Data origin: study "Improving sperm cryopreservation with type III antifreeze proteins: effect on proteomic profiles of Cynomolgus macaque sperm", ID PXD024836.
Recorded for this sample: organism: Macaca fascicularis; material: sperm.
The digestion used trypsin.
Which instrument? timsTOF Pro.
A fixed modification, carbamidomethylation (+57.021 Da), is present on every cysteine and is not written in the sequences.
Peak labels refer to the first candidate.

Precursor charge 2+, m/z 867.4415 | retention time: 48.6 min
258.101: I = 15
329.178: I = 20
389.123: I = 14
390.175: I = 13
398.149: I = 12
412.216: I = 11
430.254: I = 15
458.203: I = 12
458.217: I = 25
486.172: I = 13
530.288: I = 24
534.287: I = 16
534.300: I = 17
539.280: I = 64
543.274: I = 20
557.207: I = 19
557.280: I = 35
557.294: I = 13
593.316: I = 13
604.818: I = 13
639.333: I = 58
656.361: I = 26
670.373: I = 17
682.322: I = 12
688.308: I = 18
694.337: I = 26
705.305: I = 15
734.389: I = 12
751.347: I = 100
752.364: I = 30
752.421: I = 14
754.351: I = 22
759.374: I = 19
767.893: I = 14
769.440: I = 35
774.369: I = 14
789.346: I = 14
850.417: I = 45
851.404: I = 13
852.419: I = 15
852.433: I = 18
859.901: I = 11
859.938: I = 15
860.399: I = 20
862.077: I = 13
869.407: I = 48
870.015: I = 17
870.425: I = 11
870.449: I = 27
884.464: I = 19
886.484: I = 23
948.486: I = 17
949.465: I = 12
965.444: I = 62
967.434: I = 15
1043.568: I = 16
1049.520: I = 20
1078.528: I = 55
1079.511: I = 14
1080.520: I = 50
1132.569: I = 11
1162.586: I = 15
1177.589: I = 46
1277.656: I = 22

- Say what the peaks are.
  329.178 = b3 | 458.217 = b4 | 534.300 = y4 | 539.280 = b5-H2O | 557.294 = b5 | 639.333 = b6-NH3 | 656.361 = b6 | 694.337 = y5 | 751.347 = y6 | 752.421 = b7-NH3 | 769.440 = b7 | 850.417 = y7 | 884.464 = b8 | 965.444 = y8 | 1078.528 = y9 | 1177.589 = y10

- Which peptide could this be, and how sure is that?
  LSQEVVLDVGCPYVR
Estimated confidence: 99%
Alternatives: -

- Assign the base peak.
  What appears at m/z 751.347 is y6, namely the last 6 residues (GCPYVR), charge 1+.

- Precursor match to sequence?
  Error -7.7 ppm vs. calculated m/z 867.4482.